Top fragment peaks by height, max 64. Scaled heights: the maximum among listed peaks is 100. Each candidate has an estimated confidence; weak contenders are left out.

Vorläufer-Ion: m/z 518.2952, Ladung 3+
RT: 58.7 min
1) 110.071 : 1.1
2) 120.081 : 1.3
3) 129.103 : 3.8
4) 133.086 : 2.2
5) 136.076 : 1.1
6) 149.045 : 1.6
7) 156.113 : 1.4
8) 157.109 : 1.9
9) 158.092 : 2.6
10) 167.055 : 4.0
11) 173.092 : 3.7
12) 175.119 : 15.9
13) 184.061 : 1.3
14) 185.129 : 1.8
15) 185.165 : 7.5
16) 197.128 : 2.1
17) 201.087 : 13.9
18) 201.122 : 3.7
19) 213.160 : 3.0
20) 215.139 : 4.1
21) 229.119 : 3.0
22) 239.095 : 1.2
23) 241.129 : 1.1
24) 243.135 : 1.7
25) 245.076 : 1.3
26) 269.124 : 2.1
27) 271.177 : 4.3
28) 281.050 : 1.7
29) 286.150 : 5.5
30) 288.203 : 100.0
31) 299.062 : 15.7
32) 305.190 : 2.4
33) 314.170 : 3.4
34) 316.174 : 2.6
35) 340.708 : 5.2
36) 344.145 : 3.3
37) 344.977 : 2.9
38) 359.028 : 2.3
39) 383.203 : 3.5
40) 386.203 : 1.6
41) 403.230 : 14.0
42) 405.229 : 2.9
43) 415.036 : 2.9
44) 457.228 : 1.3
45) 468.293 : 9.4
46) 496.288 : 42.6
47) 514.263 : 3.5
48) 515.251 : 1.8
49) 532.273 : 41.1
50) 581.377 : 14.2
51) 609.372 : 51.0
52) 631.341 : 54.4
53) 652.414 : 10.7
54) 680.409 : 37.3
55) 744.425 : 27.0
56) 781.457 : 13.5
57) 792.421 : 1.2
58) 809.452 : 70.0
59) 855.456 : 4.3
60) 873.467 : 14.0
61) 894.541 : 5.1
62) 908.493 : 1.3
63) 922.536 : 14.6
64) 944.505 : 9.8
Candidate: REPLLAELVEDIR
Certainty: confident, 99%
Alternative assignments: -
Mods: none
Error: +1.1 ppm
Explained intensity: 93%
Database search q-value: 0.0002
Residues whose order the peaks leave open: R1-E2
Peaks accounted for: {"288.203": "y2", "809.452": "b7", "631.341": "y5", "609.372": "b5", "496.288": "b4", "532.273": "y4", "680.409": "b6", "744.425": "y6", "175.119": "y1", "922.536": "b8", "581.377": "a5", "403.230": "y3", "873.467": "y7", "201.087": "internal-AE", "781.457": "a7", "652.414": "a6", "944.505": "y8", "468.293": "a4", "185.165": "internal-LV-CO", "286.150": "b2", "340.708": "b6(2+)", "894.541": "a8", "855.456": "y7-H2O", "271.177": "y2-NH3", "215.139": "internal-EL-CO", "173.092": "internal-AE-CO", "201.122": "internal-VE-CO", "383.203": "b3", "514.263": "y4-H2O", "314.170": "internal-LAE", "344.145": "internal-VED", "213.160": "internal-LV", "229.119": "internal-VE", "405.229": "b7(2+)", "316.174": "y5(2+)", "158.092": "y1-NH3", "305.190": "b5(2+)", "269.124": "b2-NH3", "157.109": "y1-H2O", "185.129": "internal-LA", "515.251": "y4-NH3", "243.135": "internal-EL", "386.203": "y3-NH3", "457.228": "internal-LVED", "245.076": "internal-ED", "792.421": "b7-NH3"}

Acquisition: The protein sample was treated with trypsin for digestion. Instrument: Q Exactive (fragmentation by HCD).